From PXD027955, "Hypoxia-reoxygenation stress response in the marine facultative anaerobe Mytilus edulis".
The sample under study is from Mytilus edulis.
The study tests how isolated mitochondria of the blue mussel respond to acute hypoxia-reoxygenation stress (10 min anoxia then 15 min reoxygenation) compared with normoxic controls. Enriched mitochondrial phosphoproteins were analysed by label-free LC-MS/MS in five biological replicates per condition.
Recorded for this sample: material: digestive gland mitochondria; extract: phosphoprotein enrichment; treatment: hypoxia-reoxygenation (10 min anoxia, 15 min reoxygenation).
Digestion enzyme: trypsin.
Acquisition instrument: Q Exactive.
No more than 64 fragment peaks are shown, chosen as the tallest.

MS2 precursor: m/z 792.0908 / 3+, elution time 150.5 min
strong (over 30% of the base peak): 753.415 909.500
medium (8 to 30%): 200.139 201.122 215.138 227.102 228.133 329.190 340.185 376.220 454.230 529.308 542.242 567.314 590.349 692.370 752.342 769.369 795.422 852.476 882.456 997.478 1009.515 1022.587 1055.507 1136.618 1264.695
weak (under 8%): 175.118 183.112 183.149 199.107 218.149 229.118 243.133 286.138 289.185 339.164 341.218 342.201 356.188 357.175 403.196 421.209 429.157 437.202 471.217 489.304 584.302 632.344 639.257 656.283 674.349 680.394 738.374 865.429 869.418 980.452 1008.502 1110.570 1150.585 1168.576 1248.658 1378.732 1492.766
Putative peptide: SDPELNLIDIGANIGVYTLSAAK [99%]
Formula: C105H172N26O36 | Monoisotopic mass: 2373.2428 Da | Share of listed intensity explained: 76% | Backbone bonds with an ion: 17 of 22 | From protein: Methyltransferase FkbM domain-containing protein (MEDL_57138, A0A8S3URS7) | Protein positions: 131-153
Ion assignments:
- y(9)+, 909.500
- y(7)+, 753.415
- y(6)+, 590.349
- internal PELN, 454.230
- b(7)+, 769.369
- internal PE, 227.102
- y(4)+, 376.220
- internal PELNL, 567.314
- internal PEL, 340.185
- y(2)-NH3+, 201.122
- y(13)+, 1264.695
- b(9)+, 997.478
- b(8)+, 882.456
- internal LN, 228.133
- y(8)+, 852.476
- y(10)+, 1022.587
- b(7)-NH3+, 752.342
- y(2)-H2O+, 200.139
- b(5)+, 542.242
- y(11)+, 1136.618
- internal TL, 215.138
- b(6)+, 656.283
- internal PE-CO, 199.107
- internal ID, 229.118
- y(14)-H2O++, 680.394
- b(8)-NH3+, 865.429
- y(3)+, 289.185
- internal LID, 342.201
- y(5)+, 489.304
- internal DIG, 286.138
- internal EL, 243.133
- b(4)+, 429.157
- internal ELN, 357.175
- b(10)+, 1110.570
- y(2)+, 218.149
- internal LNL, 341.218
- internal GVYT, 421.209
- b(6)-NH3+, 639.257
- internal ELN-H2O, 339.164
- b(9)-NH3+, 980.452